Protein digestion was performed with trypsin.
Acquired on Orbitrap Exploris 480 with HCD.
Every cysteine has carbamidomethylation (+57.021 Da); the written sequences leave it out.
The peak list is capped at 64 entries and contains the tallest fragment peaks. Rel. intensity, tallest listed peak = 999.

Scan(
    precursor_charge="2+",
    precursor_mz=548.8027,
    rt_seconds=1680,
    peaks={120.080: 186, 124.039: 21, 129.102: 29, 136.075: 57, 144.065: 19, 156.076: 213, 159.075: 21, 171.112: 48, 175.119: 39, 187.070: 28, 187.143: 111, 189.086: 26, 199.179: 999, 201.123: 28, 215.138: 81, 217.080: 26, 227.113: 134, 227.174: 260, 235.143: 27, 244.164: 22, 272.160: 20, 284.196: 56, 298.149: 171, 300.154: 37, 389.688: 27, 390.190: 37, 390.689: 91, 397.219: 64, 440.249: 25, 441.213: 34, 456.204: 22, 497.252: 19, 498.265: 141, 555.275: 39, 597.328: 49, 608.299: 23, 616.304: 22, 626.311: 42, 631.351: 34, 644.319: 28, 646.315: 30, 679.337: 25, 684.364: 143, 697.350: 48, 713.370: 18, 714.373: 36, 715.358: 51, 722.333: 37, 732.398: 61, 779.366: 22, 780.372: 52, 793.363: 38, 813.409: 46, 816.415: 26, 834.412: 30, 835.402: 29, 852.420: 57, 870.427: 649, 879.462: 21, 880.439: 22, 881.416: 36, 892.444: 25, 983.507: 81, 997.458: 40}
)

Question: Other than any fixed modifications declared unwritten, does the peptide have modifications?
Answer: Negative.

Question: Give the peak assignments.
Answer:
ion	m/z
y(1)	156.076
internal GE-CO	159.075
internal IG	171.112
internal GE	187.070
internal ES-CO	189.086
a(2)	199.179
internal VT	201.123
internal ES	217.080
y(2)	227.113
b(2)	227.174
internal TVA	272.160
b(3)	284.196
y(3)	298.149
internal IGE	300.154
y(4)	397.219
y(5)	498.265
y(6)	597.328
y(7)	684.364
y(8)	813.409
y(9)-H2O	852.420
y(9)	870.427
y(10)	983.507

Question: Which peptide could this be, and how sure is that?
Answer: IIGESVTVAAH (very strong)

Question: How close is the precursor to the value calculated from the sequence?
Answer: m/z calculated: 548.8035. Resulting error: -1.4 ppm.

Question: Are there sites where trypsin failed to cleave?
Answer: It has none.

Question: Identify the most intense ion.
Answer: m/z 199.179, ion a(2), the first 2 residues (II), charge 1+, minus CO.

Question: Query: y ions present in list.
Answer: y1, y2, y3, y4, y5, y6, y7, y8, y9 and y10.